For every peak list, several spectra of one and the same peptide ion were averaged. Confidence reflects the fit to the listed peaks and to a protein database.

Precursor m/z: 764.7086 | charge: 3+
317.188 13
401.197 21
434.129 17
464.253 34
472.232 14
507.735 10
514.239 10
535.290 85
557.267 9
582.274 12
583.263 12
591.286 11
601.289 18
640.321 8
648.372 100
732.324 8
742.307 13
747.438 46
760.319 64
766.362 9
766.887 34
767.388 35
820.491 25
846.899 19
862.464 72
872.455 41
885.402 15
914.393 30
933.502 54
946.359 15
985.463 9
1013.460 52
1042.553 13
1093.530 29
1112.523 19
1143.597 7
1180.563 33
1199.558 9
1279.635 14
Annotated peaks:
y6	648.37
y5	535.29
y8	862.46
b7	760.32
y9	933.50
b10	1013.46
y7	747.44
y15^2 13C	767.39
y4	464.25
y15^2	766.89
y11	1180.56
b9	914.39
y10	1093.53
b4	401.20
y16^2	846.90
b11	1112.52
internal SC[Carbamidomethyl]AD	434.13
b5	472.23
y12	1279.64
b7-H2O	742.31
y3	317.19
b6-H2O	582.27
b6-NH3	583.26
a10	985.46
b12	1199.56
a7	732.32
y12^2	640.32
Top candidate: ASLEAQC[Carbamidomethyl]PGVVSC[Carbamidomethyl]ADVLAFAAR
Confidence: confident, 99%
Other contenders: none found
Mods: carbamidomethylation on C7 and carbamidomethylation on C13
Calculated monoisotopic mass: 2291.1038 Da
Bonds covered: 15 of 21

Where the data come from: The sample originates from Zea mays. Spectra were acquired by CID fragmentation.